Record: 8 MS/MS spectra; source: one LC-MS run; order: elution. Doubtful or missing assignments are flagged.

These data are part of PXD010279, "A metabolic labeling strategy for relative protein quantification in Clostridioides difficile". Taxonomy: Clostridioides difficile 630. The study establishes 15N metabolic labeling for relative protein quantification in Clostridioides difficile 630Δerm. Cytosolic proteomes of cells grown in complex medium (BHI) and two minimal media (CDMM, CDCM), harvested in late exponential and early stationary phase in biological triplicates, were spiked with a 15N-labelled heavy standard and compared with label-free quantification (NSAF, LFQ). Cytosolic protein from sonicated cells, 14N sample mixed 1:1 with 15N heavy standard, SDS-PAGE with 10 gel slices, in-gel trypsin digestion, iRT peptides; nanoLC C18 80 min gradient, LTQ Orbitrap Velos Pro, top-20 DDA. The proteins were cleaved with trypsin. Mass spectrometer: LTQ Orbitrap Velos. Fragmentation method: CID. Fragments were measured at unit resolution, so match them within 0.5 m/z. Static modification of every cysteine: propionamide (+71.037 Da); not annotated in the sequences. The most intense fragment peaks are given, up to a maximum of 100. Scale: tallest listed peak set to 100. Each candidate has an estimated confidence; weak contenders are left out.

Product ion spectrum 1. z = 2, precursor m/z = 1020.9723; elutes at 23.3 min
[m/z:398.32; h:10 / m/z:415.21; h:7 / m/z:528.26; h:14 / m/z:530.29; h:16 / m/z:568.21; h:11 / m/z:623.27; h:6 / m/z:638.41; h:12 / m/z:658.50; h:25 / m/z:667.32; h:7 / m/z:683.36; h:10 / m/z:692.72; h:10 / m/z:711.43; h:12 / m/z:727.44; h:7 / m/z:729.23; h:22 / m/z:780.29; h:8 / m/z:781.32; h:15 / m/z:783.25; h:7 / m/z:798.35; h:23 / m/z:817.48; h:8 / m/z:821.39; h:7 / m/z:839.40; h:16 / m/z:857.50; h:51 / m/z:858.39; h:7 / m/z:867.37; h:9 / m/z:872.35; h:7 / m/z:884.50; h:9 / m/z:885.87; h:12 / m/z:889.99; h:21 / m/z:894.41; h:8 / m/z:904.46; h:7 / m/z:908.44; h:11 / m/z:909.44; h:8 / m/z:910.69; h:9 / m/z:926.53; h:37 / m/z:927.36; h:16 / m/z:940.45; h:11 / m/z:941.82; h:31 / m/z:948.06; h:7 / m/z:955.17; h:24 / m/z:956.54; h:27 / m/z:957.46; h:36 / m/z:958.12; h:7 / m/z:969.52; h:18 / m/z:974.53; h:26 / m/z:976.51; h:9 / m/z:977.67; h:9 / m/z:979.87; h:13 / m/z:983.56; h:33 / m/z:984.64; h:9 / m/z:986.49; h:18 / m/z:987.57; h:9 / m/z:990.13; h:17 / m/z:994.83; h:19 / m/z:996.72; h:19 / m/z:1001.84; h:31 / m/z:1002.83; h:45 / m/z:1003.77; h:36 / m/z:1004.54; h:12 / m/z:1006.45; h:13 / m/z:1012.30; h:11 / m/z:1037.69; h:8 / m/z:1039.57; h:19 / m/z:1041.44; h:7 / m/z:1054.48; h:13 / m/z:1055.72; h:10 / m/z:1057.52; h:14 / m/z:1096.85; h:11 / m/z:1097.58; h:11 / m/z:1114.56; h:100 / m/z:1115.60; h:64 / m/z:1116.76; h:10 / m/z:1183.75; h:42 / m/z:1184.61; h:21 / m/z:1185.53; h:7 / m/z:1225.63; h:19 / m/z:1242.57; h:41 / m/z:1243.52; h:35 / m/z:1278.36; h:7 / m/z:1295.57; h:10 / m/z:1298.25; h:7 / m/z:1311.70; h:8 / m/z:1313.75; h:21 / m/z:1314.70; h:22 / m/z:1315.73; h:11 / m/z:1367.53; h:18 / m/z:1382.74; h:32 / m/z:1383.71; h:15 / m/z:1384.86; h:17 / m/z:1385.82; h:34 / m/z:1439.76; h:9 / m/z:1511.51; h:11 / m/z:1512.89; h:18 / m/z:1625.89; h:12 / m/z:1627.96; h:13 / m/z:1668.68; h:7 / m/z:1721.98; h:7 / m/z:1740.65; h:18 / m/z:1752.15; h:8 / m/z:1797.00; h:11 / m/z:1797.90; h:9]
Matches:
1. AAQEQQAAQGAEQAQDNGPK isolated at M+1, confident, 99%
Modifications: none | Backbone bonds with an ion: 13 of 19 | From protein: Chaperone protein DnaK (dnaK, Q182E8) | Residues: 580-599
What each peak is: y4 (415.21), y5 (530.29), y6 (658.50), y8 (857.50), y9 (986.49), y10 (1057.52), y11 (1114.56), y12 (1242.57), y13 (1313.75), y14 (1384.86), y15 (1512.89), b5 (528.26), b7 (727.44), b8 (798.35), b9 (926.53), b10 (983.56), b11 (1054.48), b12 (1183.75), b13 (1311.70), b14 (1382.74), b16 (1625.89), b18 (1797.00), y4-NH3 (398.32), y7-H2O (711.43), y9-NH3 (969.52), y10-H2O (1039.57), y11-NH3 (1097.58), y12-NH3 (1225.63), b6-H2O (638.41), b9-H2O (908.44), b17-H2O (1721.98), y8 isotope (858.39), b9 isotope (927.36), b10 isotope (984.64), y9 isotope (987.57), y11 isotope (1115.60), b12 isotope (1184.61), y12 isotope (1243.52), b14 isotope (1383.71), b18 isotope (1797.90)

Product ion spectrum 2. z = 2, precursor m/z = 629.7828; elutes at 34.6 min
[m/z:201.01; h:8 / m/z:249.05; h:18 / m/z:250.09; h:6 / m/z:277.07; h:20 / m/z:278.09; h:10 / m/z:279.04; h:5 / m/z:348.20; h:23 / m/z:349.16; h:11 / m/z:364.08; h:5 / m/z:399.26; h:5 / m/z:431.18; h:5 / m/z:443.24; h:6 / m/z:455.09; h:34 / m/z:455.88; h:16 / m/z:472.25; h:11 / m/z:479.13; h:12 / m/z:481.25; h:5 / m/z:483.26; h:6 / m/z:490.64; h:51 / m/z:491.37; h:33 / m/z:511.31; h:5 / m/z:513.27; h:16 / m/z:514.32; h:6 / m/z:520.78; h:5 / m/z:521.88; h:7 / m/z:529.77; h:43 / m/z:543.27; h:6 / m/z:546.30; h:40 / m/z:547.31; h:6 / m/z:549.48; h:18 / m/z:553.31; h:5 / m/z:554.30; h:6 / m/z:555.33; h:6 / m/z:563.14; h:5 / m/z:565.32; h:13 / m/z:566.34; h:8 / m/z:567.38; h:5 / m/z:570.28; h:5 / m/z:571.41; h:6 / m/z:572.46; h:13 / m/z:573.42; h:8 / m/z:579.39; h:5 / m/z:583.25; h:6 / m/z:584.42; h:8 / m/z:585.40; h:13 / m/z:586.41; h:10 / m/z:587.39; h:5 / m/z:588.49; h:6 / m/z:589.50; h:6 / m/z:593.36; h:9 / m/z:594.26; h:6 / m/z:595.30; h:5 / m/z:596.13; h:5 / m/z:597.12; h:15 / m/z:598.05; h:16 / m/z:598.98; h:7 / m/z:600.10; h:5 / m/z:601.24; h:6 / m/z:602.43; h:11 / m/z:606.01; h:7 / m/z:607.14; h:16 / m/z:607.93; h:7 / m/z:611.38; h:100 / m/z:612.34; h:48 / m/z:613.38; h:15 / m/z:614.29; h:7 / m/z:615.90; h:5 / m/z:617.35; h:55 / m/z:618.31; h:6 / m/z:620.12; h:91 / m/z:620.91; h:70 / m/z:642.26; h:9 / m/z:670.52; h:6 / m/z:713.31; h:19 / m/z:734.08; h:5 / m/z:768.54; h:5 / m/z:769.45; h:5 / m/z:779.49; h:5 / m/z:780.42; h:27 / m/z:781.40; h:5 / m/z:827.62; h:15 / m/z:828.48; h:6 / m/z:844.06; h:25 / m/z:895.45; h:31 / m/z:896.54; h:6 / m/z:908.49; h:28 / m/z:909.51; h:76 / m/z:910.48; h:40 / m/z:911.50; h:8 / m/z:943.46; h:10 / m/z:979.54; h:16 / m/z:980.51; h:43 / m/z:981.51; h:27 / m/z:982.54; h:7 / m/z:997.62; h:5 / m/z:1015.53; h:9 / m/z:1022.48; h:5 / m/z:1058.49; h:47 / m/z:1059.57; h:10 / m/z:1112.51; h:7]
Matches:
1. AEYDYAN[Deamidated]GNIK, fairly confident, 95%
Modifications: deamidation on N7 | Backbone bonds with an ion: 6 of 10 | From protein: endopeptidase La (CD630_05640, Q189A7) | Residues: 306-316
What each peak is: y5 (546.30), y6 (617.35), y7 (780.42), y8 (895.45), y9 (1058.49), y9++ (529.77), b2 (201.01), b3 (364.08), b4 (479.13), b5 (642.26), b6 (713.31), b10 (1112.51), y10-H2O++ (585.40), y5 isotope (547.31), y6 isotope (618.31), y7 isotope (781.40), y8 isotope (896.54), y9 isotope (1059.57)

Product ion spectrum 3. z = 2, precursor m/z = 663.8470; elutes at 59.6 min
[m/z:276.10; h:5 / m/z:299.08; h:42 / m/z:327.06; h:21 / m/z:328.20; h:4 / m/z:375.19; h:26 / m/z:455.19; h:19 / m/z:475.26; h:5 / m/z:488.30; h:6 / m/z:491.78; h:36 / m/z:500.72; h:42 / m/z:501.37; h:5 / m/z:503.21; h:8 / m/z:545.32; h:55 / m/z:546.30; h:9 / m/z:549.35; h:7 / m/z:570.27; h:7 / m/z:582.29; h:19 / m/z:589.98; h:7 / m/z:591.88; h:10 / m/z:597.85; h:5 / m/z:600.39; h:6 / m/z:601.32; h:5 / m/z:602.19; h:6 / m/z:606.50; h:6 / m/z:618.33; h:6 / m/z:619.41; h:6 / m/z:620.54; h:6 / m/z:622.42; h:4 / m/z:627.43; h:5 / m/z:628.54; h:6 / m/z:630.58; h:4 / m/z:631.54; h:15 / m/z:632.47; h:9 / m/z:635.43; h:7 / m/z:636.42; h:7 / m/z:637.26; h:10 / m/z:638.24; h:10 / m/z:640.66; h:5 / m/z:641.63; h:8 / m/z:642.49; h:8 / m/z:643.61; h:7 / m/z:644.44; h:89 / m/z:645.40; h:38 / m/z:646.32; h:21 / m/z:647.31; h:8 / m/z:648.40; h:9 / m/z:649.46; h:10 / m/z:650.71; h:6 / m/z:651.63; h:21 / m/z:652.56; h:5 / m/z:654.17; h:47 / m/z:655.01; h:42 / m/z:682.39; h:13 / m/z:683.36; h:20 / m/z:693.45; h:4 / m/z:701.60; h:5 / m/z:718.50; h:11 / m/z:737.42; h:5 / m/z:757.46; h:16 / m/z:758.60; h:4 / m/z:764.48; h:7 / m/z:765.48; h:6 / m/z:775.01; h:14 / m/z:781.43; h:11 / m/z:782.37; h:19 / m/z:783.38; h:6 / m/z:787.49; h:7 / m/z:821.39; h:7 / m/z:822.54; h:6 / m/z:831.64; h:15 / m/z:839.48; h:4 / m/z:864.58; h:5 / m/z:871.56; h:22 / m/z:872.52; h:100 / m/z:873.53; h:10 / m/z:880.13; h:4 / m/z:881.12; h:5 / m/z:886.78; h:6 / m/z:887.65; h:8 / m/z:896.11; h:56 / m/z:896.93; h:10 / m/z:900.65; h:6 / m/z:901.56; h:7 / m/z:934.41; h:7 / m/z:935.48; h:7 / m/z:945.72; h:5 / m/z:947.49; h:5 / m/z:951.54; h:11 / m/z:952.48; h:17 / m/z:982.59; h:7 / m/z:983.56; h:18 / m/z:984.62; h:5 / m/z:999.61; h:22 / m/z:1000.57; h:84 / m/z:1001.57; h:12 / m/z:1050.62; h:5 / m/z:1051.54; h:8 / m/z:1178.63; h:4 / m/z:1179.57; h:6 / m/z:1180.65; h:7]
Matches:
1. YYQN[Deamidated]IVGIVEK, fairly confident, 90%
Modifications: deamidation on N4 | Backbone bonds with an ion: 10 of 10 | From protein: Pyruvate:ferredoxin oxidoreductase (pfo, Q183B6) | Residues: 235-245
What each peak is: y2 (276.10), y3 (375.19), y4 (488.30), y5 (545.32), y6 (644.44), y7 (757.46), y8 (872.52), y9 (1000.57), y9++ (500.72), y10++ (582.29), b2 (327.06), b3 (455.19), b4 (570.27), b5 (683.36), b6 (782.37), b7 (839.48), b8 (952.48), b9 (1051.54), b10 (1180.65), y6-NH3 (627.43), y9-H2O (982.59), y9-NH3 (983.56), b7-H2O (821.39), b8-H2O (934.41), b8-NH3 (935.48), a2 (299.08), y5 isotope (546.30), y6 isotope (645.40), y7 isotope (758.60), b6 isotope (783.38), y8 isotope (873.53), y9-NH3 isotope (984.62), y9 isotope (1001.57)

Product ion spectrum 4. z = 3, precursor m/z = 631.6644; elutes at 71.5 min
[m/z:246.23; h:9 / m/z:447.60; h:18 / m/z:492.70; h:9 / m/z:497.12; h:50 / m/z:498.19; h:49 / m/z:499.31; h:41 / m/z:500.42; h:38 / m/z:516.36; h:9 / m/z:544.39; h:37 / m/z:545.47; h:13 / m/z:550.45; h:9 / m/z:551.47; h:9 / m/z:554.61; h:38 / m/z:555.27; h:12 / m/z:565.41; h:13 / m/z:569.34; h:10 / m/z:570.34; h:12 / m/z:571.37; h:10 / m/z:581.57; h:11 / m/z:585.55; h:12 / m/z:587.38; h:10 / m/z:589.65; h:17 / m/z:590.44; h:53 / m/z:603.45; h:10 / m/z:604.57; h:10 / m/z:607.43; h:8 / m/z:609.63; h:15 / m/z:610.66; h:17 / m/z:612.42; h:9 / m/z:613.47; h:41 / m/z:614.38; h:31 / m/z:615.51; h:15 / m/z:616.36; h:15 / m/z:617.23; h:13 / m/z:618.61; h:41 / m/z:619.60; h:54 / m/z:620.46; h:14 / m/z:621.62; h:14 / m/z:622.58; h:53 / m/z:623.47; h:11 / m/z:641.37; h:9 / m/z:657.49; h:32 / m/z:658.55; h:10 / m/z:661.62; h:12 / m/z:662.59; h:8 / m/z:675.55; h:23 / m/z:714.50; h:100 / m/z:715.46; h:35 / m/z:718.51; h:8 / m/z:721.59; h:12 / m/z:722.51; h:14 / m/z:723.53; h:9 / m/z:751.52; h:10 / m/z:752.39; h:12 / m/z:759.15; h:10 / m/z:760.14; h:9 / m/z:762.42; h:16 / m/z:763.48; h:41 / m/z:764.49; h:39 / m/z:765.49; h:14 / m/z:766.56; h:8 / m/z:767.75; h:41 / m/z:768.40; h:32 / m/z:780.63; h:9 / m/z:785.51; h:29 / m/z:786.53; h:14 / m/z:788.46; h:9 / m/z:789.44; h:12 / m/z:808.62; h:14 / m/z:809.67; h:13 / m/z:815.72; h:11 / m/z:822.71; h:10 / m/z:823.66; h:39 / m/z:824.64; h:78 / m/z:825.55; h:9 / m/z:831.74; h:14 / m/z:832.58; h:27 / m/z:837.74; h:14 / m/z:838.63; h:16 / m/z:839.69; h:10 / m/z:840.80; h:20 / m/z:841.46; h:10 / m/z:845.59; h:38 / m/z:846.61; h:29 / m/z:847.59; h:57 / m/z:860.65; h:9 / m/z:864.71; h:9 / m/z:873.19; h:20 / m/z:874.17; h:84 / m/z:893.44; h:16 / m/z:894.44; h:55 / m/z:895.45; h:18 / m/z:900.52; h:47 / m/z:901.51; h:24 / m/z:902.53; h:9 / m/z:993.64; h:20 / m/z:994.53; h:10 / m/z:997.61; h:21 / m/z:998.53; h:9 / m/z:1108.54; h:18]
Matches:
1. IVNM[Oxidation]N[Deamidated]YAAVDAGINALVK, tentative, 55%
2. IVN[Deamidated]M[Oxidation]NYAAVDAGINALVK, tentative, 45%
From protein: Pyruvate:ferredoxin oxidoreductase (pfo, Q183B6) | Residues: 596-613
What each peak is (top candidate): y2 (246.23), y5 (544.39), y6 (657.49), y7 (714.50), y8 (785.51), y9 (900.52), b6 (752.39), b8 (894.44), b9++ (497.12), b10 (1108.54), b10++ (554.61), b11++ (590.44), b13++ (675.55), b15++ (767.75), b16++ (824.64), b17++ (874.17), y5 isotope (545.47), y6 isotope (658.55), y7 isotope (715.46), y8 isotope (786.53), b8 isotope (895.45), y9 isotope (901.51)

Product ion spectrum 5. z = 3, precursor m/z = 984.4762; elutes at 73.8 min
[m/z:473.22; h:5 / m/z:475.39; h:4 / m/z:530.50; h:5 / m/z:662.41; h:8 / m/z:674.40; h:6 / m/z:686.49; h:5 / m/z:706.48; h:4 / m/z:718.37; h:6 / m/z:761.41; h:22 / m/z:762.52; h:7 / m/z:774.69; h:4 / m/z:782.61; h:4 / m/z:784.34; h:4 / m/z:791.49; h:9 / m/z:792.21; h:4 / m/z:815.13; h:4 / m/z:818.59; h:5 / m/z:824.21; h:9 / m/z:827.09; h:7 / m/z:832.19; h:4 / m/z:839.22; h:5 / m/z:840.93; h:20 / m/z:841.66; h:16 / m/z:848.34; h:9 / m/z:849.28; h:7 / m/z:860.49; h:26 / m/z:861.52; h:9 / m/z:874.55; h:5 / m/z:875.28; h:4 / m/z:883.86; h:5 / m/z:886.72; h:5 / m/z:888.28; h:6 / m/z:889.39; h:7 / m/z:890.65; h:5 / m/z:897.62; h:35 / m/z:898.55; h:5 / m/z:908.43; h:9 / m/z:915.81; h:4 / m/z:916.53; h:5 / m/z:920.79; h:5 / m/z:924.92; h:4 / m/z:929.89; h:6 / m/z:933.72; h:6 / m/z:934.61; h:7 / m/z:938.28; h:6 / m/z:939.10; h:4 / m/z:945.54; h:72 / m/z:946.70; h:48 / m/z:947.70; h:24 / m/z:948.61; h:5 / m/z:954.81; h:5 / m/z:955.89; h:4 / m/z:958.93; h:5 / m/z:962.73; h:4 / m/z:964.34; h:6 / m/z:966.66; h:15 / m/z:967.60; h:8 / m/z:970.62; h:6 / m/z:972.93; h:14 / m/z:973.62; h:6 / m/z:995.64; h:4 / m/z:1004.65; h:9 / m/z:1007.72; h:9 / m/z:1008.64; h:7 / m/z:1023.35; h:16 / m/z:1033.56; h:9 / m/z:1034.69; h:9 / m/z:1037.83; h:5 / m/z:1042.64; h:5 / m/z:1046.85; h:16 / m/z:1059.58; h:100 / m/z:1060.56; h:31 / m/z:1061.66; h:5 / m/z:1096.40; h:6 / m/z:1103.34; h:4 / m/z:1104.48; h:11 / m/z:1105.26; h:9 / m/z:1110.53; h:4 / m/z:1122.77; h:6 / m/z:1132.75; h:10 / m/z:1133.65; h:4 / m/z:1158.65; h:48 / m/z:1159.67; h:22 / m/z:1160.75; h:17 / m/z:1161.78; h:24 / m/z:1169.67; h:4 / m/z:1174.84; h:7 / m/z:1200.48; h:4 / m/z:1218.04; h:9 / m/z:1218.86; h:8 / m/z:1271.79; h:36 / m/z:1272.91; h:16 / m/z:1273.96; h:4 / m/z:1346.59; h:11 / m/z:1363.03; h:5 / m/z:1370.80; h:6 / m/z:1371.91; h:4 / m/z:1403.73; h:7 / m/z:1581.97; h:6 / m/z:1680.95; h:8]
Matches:
1. VKDGDFVVFN[Deamidated]GDTGEVIVNPDEETINK, fairly confident, 90%
Modifications: deamidation on N10 | Backbone bonds with an ion: 13 of 26 | From protein: Phosphoenolpyruvate-protein phosphotransferase (ptsI, Q183J1) | Residues: 211-237
What each peak is: y4 (475.39), y7 (848.34), y8 (945.54), y9 (1059.58), y10 (1158.65), y11 (1271.79), y12 (1370.80), y18++ (972.93), y19++ (1046.85), b6 (662.41), b7 (761.41), b8 (860.49), b9 (1007.72), b10 (1122.77), b15++ (791.49), b16 (1680.95), b16++ (840.93), b17++ (897.62), b25++ (1346.59), b7 isotope (762.52), b8 isotope (861.52), y8 isotope (946.70), b9 isotope (1008.64), y9 isotope (1060.56), y10 isotope (1159.67), y11 isotope (1272.91), y12 isotope (1371.91)

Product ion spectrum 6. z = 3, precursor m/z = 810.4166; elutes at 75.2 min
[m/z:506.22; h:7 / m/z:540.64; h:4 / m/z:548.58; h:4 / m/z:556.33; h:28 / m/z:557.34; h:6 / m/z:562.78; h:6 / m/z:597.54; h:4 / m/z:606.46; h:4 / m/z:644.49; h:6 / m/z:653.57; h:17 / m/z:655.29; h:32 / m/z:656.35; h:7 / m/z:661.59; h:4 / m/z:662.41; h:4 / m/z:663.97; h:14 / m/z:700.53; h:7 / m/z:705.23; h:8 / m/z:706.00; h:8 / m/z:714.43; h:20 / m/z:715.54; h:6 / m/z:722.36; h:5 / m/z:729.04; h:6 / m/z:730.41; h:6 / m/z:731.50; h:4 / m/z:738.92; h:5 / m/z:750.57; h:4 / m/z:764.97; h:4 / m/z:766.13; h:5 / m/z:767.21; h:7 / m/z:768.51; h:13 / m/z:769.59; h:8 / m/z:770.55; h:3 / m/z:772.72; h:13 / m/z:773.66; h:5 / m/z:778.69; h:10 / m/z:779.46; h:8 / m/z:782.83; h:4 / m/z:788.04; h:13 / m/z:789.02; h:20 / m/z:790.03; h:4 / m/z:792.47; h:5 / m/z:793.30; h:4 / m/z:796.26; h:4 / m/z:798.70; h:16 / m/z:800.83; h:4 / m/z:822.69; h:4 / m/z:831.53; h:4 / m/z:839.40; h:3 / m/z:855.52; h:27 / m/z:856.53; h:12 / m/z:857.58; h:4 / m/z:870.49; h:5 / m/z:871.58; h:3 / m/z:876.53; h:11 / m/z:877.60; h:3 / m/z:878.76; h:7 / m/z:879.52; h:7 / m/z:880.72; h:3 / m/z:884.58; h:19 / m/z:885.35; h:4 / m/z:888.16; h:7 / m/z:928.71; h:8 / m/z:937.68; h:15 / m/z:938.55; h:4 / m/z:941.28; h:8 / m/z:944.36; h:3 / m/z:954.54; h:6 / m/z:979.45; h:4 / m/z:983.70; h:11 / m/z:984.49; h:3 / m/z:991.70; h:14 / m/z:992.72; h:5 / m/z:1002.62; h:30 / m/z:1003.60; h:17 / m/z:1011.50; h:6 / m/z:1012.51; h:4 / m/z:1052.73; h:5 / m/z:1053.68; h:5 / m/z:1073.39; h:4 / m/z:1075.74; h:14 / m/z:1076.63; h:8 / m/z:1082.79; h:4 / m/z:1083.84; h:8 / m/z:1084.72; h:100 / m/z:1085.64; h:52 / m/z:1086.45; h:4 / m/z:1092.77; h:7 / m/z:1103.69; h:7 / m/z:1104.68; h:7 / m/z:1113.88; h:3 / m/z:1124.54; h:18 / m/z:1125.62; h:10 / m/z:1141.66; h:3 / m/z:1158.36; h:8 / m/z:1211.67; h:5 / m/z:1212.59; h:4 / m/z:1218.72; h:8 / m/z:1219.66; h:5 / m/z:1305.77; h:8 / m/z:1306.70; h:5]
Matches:
1. LPYEHAQDGISN[Deamidated]TFSIVPAALGK, fairly confident, 95%
Modifications: deamidation on N12 | Backbone bonds with an ion: 11 of 22 | From protein: Formate acetyltransferase (plfB, Q189V5) | Residues: 642-664
What each peak is: y6 (556.33), y7 (655.29), y8 (768.51), y9 (855.52), y10 (1002.62), y11 (1103.69), y12 (1218.72), y13 (1305.77), y13++ (653.57), y22+++ (772.72), b7 (839.40), b9 (1011.50), b10 (1124.54), b11 (1211.67), b12++ (663.97), b13++ (714.43), b14++ (788.04), b17++ (937.68), y6 isotope (557.34), y7 isotope (656.35), y8 isotope (769.59), y9 isotope (856.53), y10 isotope (1003.60), b10 isotope (1125.62), b11 isotope (1212.59), y12 isotope (1219.66), y13 isotope (1306.70)

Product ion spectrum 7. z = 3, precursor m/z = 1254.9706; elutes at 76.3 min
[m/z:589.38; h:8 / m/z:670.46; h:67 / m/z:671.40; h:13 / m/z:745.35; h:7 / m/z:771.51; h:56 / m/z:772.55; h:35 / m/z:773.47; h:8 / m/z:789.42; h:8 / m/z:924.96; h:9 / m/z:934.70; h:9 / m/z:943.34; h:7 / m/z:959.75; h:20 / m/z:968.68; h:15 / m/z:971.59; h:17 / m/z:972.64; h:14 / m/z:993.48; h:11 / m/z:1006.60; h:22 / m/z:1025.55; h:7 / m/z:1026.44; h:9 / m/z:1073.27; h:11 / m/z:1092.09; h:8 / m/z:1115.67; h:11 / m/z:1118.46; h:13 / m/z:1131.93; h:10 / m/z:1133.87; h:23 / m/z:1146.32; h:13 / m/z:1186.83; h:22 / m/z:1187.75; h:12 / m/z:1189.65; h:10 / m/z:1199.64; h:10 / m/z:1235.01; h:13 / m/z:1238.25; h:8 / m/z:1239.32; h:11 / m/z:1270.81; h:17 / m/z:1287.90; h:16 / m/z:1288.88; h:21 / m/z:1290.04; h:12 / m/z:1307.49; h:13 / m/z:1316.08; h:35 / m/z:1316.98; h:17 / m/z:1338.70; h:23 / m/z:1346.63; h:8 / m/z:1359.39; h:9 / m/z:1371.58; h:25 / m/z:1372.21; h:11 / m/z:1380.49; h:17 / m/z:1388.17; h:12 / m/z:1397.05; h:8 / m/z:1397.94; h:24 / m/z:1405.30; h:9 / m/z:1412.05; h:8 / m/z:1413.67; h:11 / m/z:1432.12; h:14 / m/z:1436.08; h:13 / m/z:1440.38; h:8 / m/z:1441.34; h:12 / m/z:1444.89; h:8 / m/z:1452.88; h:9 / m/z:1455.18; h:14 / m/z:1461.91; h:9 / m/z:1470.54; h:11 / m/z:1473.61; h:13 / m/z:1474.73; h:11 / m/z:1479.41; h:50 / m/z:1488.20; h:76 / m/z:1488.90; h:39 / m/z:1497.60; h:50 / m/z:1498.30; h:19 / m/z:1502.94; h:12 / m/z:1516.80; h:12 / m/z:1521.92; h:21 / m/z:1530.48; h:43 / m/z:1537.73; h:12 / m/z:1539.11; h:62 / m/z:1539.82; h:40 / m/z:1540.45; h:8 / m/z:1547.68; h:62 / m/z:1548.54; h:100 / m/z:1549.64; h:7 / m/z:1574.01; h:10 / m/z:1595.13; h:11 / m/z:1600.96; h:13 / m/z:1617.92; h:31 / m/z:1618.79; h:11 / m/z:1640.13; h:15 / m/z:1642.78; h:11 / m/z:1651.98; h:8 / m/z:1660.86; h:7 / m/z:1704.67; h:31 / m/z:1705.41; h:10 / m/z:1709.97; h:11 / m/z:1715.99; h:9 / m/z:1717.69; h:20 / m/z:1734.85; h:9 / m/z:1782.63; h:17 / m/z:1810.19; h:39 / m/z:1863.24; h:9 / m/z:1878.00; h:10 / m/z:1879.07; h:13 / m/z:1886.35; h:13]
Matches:
1. TVFDNLVSEQPKNGFTVGIVDDVTN[Deamidated]TSLTPSEPIK, doubtful, 35%
2. TVFDNLVSEQPKN[Deamidated]GFTVGIVDDVTNTSLTPSEPIK, doubtful, 25%
What each peak is (top candidate): y6 (670.46), y7 (771.51), y9 (971.59), y11 (1187.75), y14 (1502.94), y15 (1617.92), y22++ (1146.32), y25++ (1316.08), y28++ (1488.20), y29++ (1537.73), y29+++ (1025.55), b7 (789.42), b23++ (1238.25), b25++ (1346.63), b26++ (1397.05), b27++ (1440.38), b29++ (1547.68), y12-H2O (1270.81), b10-H2O (1115.67), b24++ or y12 (1288.88), y6 isotope (671.40), y7 isotope (772.55), y15 isotope (1618.79)

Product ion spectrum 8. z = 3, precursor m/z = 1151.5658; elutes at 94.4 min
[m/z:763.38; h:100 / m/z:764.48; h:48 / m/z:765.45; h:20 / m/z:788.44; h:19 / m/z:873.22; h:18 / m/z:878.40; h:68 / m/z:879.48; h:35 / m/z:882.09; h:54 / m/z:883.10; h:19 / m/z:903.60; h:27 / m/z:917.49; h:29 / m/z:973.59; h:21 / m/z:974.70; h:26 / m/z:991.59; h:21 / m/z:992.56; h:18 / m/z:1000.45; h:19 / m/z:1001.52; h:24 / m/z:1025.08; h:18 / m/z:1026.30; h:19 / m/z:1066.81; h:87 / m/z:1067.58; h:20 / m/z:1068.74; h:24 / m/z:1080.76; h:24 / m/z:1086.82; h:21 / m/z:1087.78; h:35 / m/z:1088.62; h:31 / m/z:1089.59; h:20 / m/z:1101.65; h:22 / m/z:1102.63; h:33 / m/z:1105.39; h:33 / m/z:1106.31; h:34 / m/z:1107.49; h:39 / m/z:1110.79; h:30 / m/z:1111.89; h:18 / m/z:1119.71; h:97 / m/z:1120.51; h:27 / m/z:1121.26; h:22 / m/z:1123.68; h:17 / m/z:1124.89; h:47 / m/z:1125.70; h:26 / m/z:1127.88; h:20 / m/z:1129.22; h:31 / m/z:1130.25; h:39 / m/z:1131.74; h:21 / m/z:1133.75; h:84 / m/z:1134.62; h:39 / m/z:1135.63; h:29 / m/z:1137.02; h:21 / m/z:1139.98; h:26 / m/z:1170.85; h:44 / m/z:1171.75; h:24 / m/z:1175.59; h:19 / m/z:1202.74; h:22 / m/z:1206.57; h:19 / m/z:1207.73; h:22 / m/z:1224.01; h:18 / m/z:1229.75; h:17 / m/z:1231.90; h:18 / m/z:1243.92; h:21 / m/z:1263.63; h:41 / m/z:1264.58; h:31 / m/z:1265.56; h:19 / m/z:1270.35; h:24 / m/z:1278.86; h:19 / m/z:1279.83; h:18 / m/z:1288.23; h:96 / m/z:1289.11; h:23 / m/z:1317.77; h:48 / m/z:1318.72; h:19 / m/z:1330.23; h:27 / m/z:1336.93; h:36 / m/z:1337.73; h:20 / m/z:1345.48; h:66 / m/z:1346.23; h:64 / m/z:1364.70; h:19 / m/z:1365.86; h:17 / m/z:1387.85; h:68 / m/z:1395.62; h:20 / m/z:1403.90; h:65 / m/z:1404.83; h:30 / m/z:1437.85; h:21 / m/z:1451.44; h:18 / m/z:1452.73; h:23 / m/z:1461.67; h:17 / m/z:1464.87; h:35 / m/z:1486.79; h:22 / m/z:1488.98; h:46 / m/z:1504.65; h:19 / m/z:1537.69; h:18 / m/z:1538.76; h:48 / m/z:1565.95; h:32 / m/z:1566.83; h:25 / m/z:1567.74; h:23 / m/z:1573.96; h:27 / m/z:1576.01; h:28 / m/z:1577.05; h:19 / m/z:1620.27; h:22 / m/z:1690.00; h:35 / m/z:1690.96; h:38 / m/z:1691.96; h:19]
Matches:
1. TIYVGIGDEKVDLTAN[Deamidated]PVDSTGTNLDPSAEGFR, leaning, 70%
2. TIYVGIGDEKVDLTANPVDSTGTNLDPSAEGFR isolated at M+1, doubtful, 10%
From protein: Cell wall binding protein cwp2 (cwp2, Q183M5) | Residues: 180-212
What each peak is (top candidate): y7 (763.38), y8 (878.40), y9 (991.59), y11 (1206.57), y12 (1263.63), y13 (1364.70), y17++ (882.09), y25++ (1317.77), y29++ (1488.98), y31++ (1620.27), b11 (1175.59), b15++ (788.44), b19++ (1001.52), b24++ (1231.90), b25++ (1288.23), b28++ (1437.85), b30++ (1537.69), b14-H2O (1486.79), y27++ or b13 (1403.90), y7 isotope (764.48), y8 isotope (879.48), y12 isotope (1264.58), y13 isotope (1365.86)